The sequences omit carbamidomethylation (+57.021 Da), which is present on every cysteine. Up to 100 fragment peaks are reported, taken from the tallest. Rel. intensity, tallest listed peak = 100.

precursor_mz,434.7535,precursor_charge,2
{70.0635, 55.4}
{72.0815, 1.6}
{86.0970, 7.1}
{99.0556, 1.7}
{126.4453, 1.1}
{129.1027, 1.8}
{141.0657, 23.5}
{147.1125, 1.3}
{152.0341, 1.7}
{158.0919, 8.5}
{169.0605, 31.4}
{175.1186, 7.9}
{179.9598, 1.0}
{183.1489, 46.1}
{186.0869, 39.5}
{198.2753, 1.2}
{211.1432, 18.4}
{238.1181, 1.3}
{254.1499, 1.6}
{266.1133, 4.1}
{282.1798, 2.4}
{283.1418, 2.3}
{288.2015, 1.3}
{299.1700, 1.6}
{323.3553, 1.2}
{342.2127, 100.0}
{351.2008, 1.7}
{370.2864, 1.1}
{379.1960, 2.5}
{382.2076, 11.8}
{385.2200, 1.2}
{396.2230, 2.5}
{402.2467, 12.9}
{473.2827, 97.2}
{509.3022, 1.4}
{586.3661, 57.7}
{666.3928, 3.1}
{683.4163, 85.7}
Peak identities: [(175.1186, "y1 +R"), (288.2015, "y2 +I"), (402.2467, "y3 +N"), (473.2827, "y4 +A"), (586.3661, "y5 +L"), (683.4163, "y6 +P"), (342.2127, "y6^2"), (186.0869, "b2 +AN"), (283.1418, "b3 +P"), (396.2230, "b4 +L"), (385.2200, "y3-NH3"), (666.3928, "y6-NH3"), (169.0605, "b2-NH3"), (266.1133, "b3-NH3"), (379.1960, "b4-NH3"), (158.0919, "a2"), (183.1489, "internal PL-CO"), (211.1432, "internal PL"), (282.1798, "internal PLA"), (299.1700, "internal LAN"), (70.0635, "imm. P"), (86.0970, "imm. L/I")]
Candidate peptides: {"ANPLANIR": "99%"}
Calculated mass: 867.4926 Da
Precursor mass error: -0.2 ppm
Cleavages seen: 6 of 7
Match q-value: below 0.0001

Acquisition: Sampled organism(s): Sordaria macrospora. Conditions of this sample: strain: R19027 (wild type); genotype: wild type; genome: PRJNA391581; material: mycelium; time: 7 days; medium: BMM liquid medium; method: trypsin digestion, pH 8. enzyme=trypsin.